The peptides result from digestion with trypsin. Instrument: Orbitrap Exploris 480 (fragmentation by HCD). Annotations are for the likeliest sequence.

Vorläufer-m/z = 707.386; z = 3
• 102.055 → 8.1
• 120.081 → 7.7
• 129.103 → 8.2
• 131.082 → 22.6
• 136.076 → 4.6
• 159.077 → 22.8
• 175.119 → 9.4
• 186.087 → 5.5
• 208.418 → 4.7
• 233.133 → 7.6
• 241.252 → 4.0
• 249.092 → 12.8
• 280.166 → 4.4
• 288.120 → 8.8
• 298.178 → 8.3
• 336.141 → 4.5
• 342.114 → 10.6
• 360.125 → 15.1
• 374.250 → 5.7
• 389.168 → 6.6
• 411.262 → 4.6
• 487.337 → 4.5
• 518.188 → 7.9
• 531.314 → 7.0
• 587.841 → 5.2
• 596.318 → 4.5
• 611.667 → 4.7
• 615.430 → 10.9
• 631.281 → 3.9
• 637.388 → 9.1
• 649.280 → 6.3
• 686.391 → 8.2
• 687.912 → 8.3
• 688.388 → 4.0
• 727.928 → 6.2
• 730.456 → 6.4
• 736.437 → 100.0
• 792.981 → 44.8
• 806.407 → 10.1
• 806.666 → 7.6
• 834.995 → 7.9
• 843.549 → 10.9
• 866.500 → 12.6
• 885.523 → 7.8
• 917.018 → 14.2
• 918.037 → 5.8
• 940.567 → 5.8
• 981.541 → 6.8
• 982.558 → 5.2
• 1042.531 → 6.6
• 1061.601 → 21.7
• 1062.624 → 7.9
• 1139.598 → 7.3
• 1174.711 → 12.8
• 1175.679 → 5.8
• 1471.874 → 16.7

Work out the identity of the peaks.
175.119: y1
374.250: y3
487.337: y4
615.430: y5
730.456: y6
843.549: y7
1061.601: y9
531.314: y9++
1174.711: y10
637.388: y11++
687.912: y12++
1471.874: y13
736.437: y13++
792.981: y14++
866.500: y15++
917.018: y16++
981.541: y17++
159.077: b2
288.120: b3
389.168: b4
649.280: b6
727.928: y13-NH3++
518.188: b5-H2O
631.281: b6-H2O
131.082: a2
249.092: int TM[Oxidation]
280.166: int PTV-H2O
298.178: int PTV
411.262: int LPTV
102.055: imm E

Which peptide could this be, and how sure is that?
1) SAETM[Oxidation]LPTVISMLDKLAKR - 0.99

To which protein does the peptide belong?
Small ribosomal subunit protein bS20 (rpsT, F0RGD7, Cellulophaga lytica), residues 43 to 61.

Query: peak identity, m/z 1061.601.
m/z 1061.601 corresponds to y9, i.e. the last 9 residues (SMLDKLAKR), charge 1+.

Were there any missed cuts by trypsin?
No cut occurred after K15 and K18, so the count is 2.

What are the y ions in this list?
y1, y3, y4, y5, y6, y7, y9, y10, y11, y12, y13, y14, y15, y16 and y17.